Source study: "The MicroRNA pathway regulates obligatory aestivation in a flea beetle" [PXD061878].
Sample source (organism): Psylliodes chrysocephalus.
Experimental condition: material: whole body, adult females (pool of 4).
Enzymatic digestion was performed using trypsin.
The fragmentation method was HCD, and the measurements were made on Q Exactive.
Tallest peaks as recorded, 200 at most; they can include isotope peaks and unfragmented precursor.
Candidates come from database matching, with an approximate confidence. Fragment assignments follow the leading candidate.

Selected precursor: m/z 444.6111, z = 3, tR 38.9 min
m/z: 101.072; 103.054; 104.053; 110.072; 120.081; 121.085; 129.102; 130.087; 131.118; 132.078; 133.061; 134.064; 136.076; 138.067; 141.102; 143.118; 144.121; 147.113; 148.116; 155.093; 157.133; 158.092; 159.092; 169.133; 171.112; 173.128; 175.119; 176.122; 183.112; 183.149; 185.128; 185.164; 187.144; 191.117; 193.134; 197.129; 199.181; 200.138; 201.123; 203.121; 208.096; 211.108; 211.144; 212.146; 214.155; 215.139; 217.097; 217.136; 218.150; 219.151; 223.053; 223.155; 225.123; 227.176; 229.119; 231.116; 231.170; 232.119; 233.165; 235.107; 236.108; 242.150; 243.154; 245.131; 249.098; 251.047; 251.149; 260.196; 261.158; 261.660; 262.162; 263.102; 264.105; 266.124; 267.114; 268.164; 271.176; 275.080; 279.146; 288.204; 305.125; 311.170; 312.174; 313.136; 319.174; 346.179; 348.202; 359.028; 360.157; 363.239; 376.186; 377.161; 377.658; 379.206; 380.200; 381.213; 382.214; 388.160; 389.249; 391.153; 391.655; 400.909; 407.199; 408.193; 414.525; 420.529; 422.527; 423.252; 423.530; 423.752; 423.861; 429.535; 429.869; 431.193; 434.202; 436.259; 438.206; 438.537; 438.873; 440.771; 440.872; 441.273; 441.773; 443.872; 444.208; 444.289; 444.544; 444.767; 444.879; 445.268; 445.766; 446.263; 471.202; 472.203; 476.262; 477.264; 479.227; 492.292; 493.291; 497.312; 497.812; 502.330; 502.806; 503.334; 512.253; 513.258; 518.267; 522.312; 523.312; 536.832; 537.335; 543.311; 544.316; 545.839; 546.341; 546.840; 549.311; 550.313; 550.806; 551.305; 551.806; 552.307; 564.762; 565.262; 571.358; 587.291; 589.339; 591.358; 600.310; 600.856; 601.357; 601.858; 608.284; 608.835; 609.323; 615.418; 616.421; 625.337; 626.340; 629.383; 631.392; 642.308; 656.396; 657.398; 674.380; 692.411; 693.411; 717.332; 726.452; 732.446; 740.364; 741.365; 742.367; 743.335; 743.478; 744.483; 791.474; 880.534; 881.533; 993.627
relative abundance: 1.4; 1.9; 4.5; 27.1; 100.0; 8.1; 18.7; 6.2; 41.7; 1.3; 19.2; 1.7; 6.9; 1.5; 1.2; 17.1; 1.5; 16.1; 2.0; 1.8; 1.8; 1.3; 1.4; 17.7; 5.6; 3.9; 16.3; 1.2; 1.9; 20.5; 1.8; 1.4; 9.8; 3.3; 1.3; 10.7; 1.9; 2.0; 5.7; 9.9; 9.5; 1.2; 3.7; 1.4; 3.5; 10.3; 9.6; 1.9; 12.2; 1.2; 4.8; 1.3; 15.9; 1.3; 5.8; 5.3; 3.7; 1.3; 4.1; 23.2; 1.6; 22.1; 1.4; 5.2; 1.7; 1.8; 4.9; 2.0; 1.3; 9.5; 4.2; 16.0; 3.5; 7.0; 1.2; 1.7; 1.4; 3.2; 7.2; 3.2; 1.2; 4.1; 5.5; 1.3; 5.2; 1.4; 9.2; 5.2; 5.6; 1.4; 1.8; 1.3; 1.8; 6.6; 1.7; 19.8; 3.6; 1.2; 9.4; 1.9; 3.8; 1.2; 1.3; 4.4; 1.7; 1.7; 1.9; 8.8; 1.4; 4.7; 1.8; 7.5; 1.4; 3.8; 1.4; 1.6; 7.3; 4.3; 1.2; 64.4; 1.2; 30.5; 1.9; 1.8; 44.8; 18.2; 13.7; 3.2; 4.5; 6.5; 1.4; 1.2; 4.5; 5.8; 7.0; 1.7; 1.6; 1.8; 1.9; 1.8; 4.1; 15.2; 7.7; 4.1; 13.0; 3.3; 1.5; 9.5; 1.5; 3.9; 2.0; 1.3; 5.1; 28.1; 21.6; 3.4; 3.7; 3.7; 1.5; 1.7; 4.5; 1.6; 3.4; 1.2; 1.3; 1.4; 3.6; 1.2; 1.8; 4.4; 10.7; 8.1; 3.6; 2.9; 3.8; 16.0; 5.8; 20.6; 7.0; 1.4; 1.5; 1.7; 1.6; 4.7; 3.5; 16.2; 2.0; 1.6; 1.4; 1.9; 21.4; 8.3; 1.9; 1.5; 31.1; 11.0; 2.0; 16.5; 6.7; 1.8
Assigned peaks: 101.072 [immonium Q] | 110.072 [immonium H] | 158.092 [y1-NH3] | 175.119 [y1] | 176.122 [y1 iso1] | 214.155 [a2] | 225.123 [b2-NH3] | 242.150 [b2] | 243.154 [b2 iso1] | 271.176 [y2-NH3] | 288.204 [y2] | 348.202 [int. PIH] | 363.239 [y6-H2O^2] | 379.206 [int. IHQ] | 389.249 [y3] | 440.771 [y7^2] | 441.273 [y7^2 iso1] | 441.773 [y7^2 iso2] | 476.262 [int. QPIH] | 477.264 [int. QPIH iso1] | 492.292 [int. IHQI] | 497.312 [y8^2] | 502.330 [y4] | 503.334 [y4 iso1] | 536.832 [y9-H2O^2] | 537.335 [y9-H2O^2 iso1] | 545.839 [y9^2] | 546.341 [y9^2 iso1] | 546.840 [y9^2 iso2] | 589.339 [b5] | 601.357 [y10-NH3^2] | 601.858 [y10-NH3^2 iso1] | 615.418 [y5] | 616.421 [y5 iso1] | 726.452 [y6-NH3] | 743.478 [y6] | 744.483 [y6 iso1] | 880.534 [y7] | 881.533 [y7 iso1] | 993.627 [y8]
Best hit: LQPIHQILTLR
Estimated probability: 99%
Runners-up: none in contention
Mods: none
Chemical formula: C61H106N18O15
Theoretical neutral mass: 1330.8085 Da
Precursor error: +2.2 ppm
Backbone bonds with an ion: 9 of 10
Protein's organism: Psylliodes chrysocephalus
Measured neutral mass: 1330.811 Da